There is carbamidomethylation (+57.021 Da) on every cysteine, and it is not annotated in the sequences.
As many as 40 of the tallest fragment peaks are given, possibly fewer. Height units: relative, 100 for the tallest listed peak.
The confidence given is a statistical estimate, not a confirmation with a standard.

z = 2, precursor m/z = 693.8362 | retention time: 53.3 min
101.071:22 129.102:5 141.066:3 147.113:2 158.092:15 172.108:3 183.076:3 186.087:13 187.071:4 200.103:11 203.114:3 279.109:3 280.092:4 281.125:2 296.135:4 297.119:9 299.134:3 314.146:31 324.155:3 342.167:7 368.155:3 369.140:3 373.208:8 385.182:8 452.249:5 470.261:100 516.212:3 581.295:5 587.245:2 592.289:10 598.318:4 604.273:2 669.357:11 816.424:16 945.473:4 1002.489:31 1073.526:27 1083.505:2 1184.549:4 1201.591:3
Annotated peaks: 147.113 -> y1 +K, 373.208 -> y3 +PE, 470.261 -> y4 +P, 598.318 -> y5 +Q, 669.357 -> y6 +A, 816.424 -> y7 +F, 945.473 -> y8 +E, 1002.489 -> y9 +G, 1073.526 -> y10 +A, 1201.591 -> y11 +Q, 186.087 -> b2 +NA, 314.146 -> b3 +Q, 385.182 -> b4 +A, 129.102 -> y1-H2O, 452.249 -> y4-H2O, 581.295 -> y5-NH3, 1184.549 -> y11-NH3, 592.289 -> y11-H2O^2, 296.135 -> b3-H2O, 297.119 -> b3-NH3, 368.155 -> b4-NH3, 158.092 -> a2, 172.108 -> internal AQ-CO, 187.071 -> internal GE, 200.103 -> internal AQ, 324.155 -> internal PPE, 101.071 -> Q immonium
Rank 1: NAQAGEFAQPPEK
Estimated confidence: very strong
Mods: none
Precursor error: +0.2 ppm
Share of listed intensity explained: 90%
Backbone bonds with an ion: 10 of 12
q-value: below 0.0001
From protein: Probable ClpA/B protease ATP binding subunit (PA0459, Q9I659)
Location: 670-682
Measured neutral mass: 1385.658 Da
Order taken from the database: N1-A2, P11-E12

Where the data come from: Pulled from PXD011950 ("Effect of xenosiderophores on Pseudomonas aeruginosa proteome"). Sample species: Pseudomonas aeruginosa PAO1. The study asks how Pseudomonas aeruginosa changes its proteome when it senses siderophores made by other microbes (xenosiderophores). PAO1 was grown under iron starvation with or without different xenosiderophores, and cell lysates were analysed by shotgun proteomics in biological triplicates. Recorded for this sample: strain: PAO1; material: cell lysate; medium: iron-starvation medium. Enzyme used for proteolysis: trypsin. The instrument used was Q Exactive.